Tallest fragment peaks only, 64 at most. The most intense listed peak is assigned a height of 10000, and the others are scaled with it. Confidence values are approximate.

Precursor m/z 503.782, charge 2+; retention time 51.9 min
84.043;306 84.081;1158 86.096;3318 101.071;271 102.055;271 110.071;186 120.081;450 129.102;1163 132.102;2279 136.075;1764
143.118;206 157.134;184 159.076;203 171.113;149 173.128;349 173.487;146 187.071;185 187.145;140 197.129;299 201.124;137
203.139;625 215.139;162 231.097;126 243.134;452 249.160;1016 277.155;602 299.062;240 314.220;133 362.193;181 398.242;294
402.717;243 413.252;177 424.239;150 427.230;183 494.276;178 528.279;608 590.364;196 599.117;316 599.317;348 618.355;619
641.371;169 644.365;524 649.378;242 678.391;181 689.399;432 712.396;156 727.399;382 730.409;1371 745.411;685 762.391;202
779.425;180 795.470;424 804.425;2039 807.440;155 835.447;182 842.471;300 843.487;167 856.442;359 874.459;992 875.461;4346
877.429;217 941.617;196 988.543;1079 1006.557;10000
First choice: YLKGGVADAL
Match probability: 0.99
Runners-up: none
Monoisotopic mass: 1005.5495 Da | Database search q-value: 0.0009 | Neutral mass: 1005.549 Da | Stretches of unproven order: K3-V6
Matched peaks:
- 84.081: imm. K-NH3
- 86.096: imm. L/I
- 132.102: y1
- 136.075: imm. Y
- 143.118: internal VA-CO
- 159.076: internal AD-CO
- 171.113: internal VA
- 187.071: internal AD
- 203.139: y2
- 249.160: a2
- 277.155: b2
- 402.717: b8^2
- 590.364: a6
- 618.355: b6
- 689.399: b7
- 712.396: y8-H2O
- 730.409: y8
- 804.425: b8
- 843.487: y9
- 875.461: b9
- 1006.557: precursor

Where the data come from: organism=Homo sapiens. Conditions of this sample: run type: fraction series; strain: SK-N-MC expressing HLA-A*02:01; material: cells; health: Ewing sarcoma; treatment: untreated; extract: HLA class I peptides (bb7.2 immunoprecipitation); fraction: 8. The peptides under study were measured in the absence of a protease digestion step. MS used: Orbitrap Fusion.